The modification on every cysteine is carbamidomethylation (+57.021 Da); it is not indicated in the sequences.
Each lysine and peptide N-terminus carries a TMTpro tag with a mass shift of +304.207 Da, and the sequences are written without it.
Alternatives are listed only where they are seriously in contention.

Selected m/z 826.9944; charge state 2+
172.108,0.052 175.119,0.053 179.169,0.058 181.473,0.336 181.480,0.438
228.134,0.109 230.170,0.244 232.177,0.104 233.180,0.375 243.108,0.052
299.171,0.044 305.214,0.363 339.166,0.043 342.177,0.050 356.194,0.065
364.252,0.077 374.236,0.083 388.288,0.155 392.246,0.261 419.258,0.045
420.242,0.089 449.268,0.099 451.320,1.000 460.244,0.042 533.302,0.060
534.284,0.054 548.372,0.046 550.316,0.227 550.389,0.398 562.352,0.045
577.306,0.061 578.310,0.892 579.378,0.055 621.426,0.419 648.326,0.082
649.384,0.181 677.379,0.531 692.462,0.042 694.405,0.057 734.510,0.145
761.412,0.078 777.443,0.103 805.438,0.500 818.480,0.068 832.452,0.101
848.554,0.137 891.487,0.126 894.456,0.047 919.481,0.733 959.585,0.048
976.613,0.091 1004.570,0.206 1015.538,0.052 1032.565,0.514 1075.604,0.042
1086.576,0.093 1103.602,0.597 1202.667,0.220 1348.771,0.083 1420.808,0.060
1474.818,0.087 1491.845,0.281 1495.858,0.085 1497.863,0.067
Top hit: SGEVQNLAVK (99%)
Modifications: only the fixed ones; Chemical formula: C60[13C]14H127N15[15N]4O22; Mass error: -0.7 ppm; Share of listed intensity explained: 71%; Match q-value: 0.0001; Protein match: Cullin-associated NEDD8-dissociated protein 2 (Cand2, Q6ZQ73); Protein positions: 61-70; Organism: Mus musculus; Order not shown by the fragments: none
Peak labels:
y1 +K: 451.32
y2 +V: 550.39
y3 +A: 621.43
y4 +L: 734.51
y5 +N: 848.55
y6 +Q: 976.61
b1 +S: 392.25
b2 +G: 449.27
b3 +E: 578.31
b4 +V: 677.38
b5 +Q: 805.44
b6 +N: 919.48
b7 +L: 1032.57
b8 +A: 1103.60
b9 +V: 1202.67
y6-NH3: 959.59
b7-NH3: 1015.54
b8-NH3: 1086.58
a1: 364.25
a3: 550.32
a4: 649.38
a5: 777.44
a6: 891.49
a7: 1004.57
a8: 1075.60
prec-NH3(2+): 818.48
internal-VQ: 228.13
internal-QN: 243.11
internal-NLA: 299.17
internal-VQN: 342.18
internal-QNL: 356.19
whole tag: 305.21

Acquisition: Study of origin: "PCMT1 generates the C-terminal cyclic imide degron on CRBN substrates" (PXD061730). Species listed for the study: Homo sapiens and Mus musculus. Recorded for this sample: run type: fraction series; material: hippocampus; tmt channels: wild type and Crbn knockout mice (4 each); fraction: 7. The peptides result from digestion with trypsin. Fragmentation by HCD; spectra measured on Orbitrap Eclipse.